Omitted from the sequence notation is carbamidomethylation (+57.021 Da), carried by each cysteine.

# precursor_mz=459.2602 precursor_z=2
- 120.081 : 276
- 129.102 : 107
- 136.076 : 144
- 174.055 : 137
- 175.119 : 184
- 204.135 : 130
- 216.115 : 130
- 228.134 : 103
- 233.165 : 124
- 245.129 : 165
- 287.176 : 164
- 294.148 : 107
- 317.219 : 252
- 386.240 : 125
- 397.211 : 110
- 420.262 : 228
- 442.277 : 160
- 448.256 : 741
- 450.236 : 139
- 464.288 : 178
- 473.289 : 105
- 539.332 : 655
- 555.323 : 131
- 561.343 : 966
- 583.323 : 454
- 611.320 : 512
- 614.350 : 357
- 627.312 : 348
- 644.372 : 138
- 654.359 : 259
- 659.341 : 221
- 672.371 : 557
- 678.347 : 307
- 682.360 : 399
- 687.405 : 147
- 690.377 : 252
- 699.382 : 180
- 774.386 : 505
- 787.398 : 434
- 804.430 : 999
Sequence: LNEPFLGK
Reliability: 99%
Chemical formula: C43H68N10O12; Precursor mass error: +4.4 ppm; Explained intensity: 37%; Cleavages seen: 6 of 7; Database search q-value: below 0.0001; Source protein: High-temperature-induced dauer-formation protein (BN1205_061890, B9Q786); Protein's organism: Toxoplasma gondii
Peak assignments:
mz,ion
120.081,imm F
129.102,y(1)-H2O+
204.135,y(2)+
228.134,b(2)+
317.219,y(3)+
464.288,y(4)+
561.343,y(5)+
672.371,y(6)-H2O+
690.377,y(6)+
787.398,y(7)-NH3+
804.430,y(7)+

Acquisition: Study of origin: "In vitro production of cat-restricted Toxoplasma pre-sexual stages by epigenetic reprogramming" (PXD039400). Organisms in this study: Homo sapiens and Toxoplasma gondii RH. The sample: strain: RH AP2XII-1 mAID / AP2XI-2 mAID; material: infected human foreskin fibroblast cells; genotype: AP2XII-1 and AP2XI-2 conditional double knockdown (auxin-inducible degron); treatment: indole-3-acetic acid (AP2 depletion); time: 48 h; medium: DMEM with 10% fetal bovine serum. The protease here was trypsin. Instrument of acquisition: Q Exactive HF.